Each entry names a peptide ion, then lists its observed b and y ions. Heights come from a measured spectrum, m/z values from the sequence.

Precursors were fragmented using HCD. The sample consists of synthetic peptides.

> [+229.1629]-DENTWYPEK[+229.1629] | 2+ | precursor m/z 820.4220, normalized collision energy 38
602.37 (100) (y(3))
376.28 (48) (y(1))
689.33 (33) (b(4))
345.20 (31) (b(1))
875.41 (27) (b(5))
765.43 (26) (y(4))
588.28 (23) (b(3))
1038.47 (19) (b(6))
474.24 (18) (b(2))
505.32 (7) (y(2))
951.51 (5) (y(5))
1052.56 (3) (y(6))
1166.60 (2) (y(7))
1264.57 (2) (b(8))

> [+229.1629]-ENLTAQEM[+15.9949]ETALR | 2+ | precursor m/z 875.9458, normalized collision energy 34
175.12 (100) (y(1))
359.21 (80) (b(1))
473.26 (80) (b(2))
586.34 (80) (b(3))
460.29 (60) (y(4))
687.39 (60) (b(4))
758.42 (60) (b(5))
886.48 (60) (b(6))
1015.53 (60) (b(7))

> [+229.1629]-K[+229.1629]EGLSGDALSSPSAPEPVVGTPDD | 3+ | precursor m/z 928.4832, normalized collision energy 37
346.12 (100) (y(3))
573.33 (46) (b(7)(2+))
608.85 (34) (b(8)(2+))
665.39 (34) (b(9)(2+))
752.42 (32) (b(11)(2+))
708.91 (26) (b(10)(2+))
844.47 (19) (b(13)(2+))
879.99 (16) (b(14)(2+))
1145.66 (15) (b(7))
249.07 (9) (y(2))
1329.78 (8) (b(9))
447.17 (7) (y(4))
993.03 (7) (b(16)(2+))
1216.69 (7) (b(8))
587.43 (6) (b(1))
1416.81 (6) (b(10))
1503.84 (6) (b(11))
716.47 (5) (b(2))
886.58 (5) (b(4))
799.38 (4) (y(8))
603.26 (3) (y(6))
358.74 (2) (b(2)(2+))
487.31 (2) (b(5)(2+))
800.95 (2) (b(12)(2+))
973.61 (2) (b(5))
1030.63 (2) (b(6))
1758.96 (2) (b(14))
443.79 (1) (b(4)(2+))
773.49 (1) (b(3))
1687.93 (1) (b(13))

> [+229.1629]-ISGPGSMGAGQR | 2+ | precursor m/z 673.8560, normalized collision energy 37
175.12 (100) (y(1))
1004.46 (39) (y(11))
343.25 (33) (b(1))
430.29 (15) (b(2))
487.31 (14) (b(3))
728.41 (12) (b(6))
917.43 (12) (y(10))
916.48 (10) (b(8))
860.40 (9) (y(9))
987.51 (7) (b(9))
641.38 (6) (b(5))
1044.53 (5) (b(10))
303.18 (4) (y(2))
488.26 (4) (y(5))
619.30 (3) (y(6))
859.45 (3) (b(7))
706.33 (2) (y(7))
763.35 (2) (y(8))

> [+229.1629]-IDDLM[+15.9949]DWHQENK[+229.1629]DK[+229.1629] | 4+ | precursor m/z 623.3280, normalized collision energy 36
610.36 (100) (y(6)(2+))
546.33 (47) (y(5)(2+))
678.89 (47) (y(7)(2+))
452.93 (40) (y(7)(3+))
573.31 (37) (b(3))
948.45 (32) (b(6))
376.28 (28) (y(1))
514.95 (28) (y(8)(3+))
481.81 (23) (y(4)(2+))
686.39 (18) (b(4))
771.93 (10) (y(8)(2+))
829.44 (10) (y(9)(2+))
458.28 (8) (b(2))
1134.53 (8) (b(7))
833.43 (7) (b(5))
343.25 (5) (b(1))
424.78 (5) (y(3)(2+))
491.30 (5) (y(2))
636.30 (3) (b(8)(2+))
553.29 (2) (y(9)(3+))
640.00 (2) (y(11)(3+))
700.33 (2) (b(9)(2+))
1091.65 (2) (y(5))

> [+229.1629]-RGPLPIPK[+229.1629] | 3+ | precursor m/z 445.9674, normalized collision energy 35
473.33 (100) (y(2))
375.74 (55) (b(5)(2+))
432.29 (25) (b(6)(2+))
237.17 (16) (y(2)(2+))
327.22 (14) (b(4)(2+))
653.43 (7) (b(4))
376.28 (6) (y(1))
683.47 (4) (y(4))
863.57 (4) (b(6))
222.15 (3) (b(2)(2+))
270.68 (3) (b(3)(2+))
586.41 (3) (y(3))
386.27 (2) (b(1))
193.64 (1) (b(1)(2+))
480.81 (1) (b(7)(2+))

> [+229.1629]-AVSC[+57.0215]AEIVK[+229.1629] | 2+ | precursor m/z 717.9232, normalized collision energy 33
376.28 (100) (y(1))
1035.57 (83) (y(7))
301.21 (69) (b(1))
847.42 (69) (b(6))
960.50 (63) (b(7))
400.28 (62) (b(2))
1059.57 (49) (b(8))
475.34 (46) (y(2))
588.43 (34) (y(3))
1134.64 (27) (y(8))
788.51 (12) (y(5))
647.34 (11) (b(4))
487.31 (7) (b(3))

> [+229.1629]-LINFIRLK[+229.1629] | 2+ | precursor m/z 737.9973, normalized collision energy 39
343.25 (100) (b(1))
376.28 (58) (y(1))
456.34 (40) (b(2))
1132.74 (30) (y(7))
1019.66 (28) (y(6))
489.36 (22) (y(2))
570.38 (22) (b(3))
493.82 (20) (b(6)(2+))
986.63 (12) (b(6))
830.53 (11) (b(5))
905.61 (9) (y(5))
645.46 (7) (y(3))
453.31 (6) (y(5)(2+))
758.54 (6) (y(4))
1099.72 (6) (b(7))

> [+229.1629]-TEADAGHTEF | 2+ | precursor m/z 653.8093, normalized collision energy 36
774.38 (100) (b(6))
646.32 (52) (b(4))
717.36 (23) (b(5))
456.22 (21) (b(7)(2+))
506.75 (16) (b(8)(2+))
460.26 (7) (b(2))
571.27 (7) (b(9)(2+))
531.30 (4) (b(3))
911.44 (4) (b(7))
331.22 (3) (b(1))
166.09 (2) (y(1))
533.24 (2) (y(4))
661.29 (1) (y(6))